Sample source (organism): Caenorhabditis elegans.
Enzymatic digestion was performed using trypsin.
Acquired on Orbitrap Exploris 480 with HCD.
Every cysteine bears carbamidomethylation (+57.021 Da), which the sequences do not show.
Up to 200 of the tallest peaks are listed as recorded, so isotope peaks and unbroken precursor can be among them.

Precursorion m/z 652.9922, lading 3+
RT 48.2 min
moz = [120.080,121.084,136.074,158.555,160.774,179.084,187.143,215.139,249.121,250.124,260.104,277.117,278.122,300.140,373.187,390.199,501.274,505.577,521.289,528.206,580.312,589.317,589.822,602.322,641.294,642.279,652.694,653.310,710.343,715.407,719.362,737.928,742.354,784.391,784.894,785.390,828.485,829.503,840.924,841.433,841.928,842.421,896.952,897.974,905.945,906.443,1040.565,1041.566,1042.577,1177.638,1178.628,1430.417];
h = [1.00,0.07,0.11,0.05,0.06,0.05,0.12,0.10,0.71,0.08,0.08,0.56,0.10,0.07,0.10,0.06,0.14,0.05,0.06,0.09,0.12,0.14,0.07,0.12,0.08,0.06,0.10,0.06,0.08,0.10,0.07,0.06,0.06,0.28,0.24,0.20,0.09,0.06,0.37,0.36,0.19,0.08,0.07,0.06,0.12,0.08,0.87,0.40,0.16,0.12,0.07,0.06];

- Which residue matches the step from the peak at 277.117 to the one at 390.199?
  Gap 113.082: leucine or isoleucine (L/I), residue mass 113.084.

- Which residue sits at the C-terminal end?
  R, that is, arginine.

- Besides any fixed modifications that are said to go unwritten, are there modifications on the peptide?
  No modification to report.

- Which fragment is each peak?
  120.080 -> Imm-F, 1040.565 -> y9, 249.121 -> a2, 277.117 -> b2, 1041.566 -> y9 13C, 840.924 -> y14²⁺, 841.433 -> y14²⁺ 13C, 784.391 -> y13²⁺, 784.894 -> y13²⁺ 13C, 785.390 -> y13²⁺ 13C2, 841.928 -> y14²⁺ 13C2, 1042.577 -> y9 13C2, 589.317 -> y10²⁺, 501.274 -> y4, 602.322 -> y5, 187.143 -> IT-CO internal, 580.312 -> y10-H2O²⁺, 1177.638 -> y10, 215.139 -> IT internal, 278.122 -> b2 13C, 373.187 -> IMQ internal, 715.407 -> y6, 528.206 -> MQMH internal, 828.485 -> y7, 250.124 -> a2 13C, 710.343 -> y12-NH3²⁺, 260.104 -> MQ internal, 121.084 -> Imm-F 13C, 589.822 -> y10²⁺ 13C, 390.199 -> b3

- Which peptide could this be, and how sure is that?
  #1 FEIMQMHPDIITPQTR 99%

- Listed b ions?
  b2 and b3.

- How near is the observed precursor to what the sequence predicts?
  The m/z calculates to 652.9939, so the error is -2.5 ppm.

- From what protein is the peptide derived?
  Armadillo-type protein (CELE_Y38E10A.22, H2KMK6), residues 286 to 301.

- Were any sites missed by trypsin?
  No.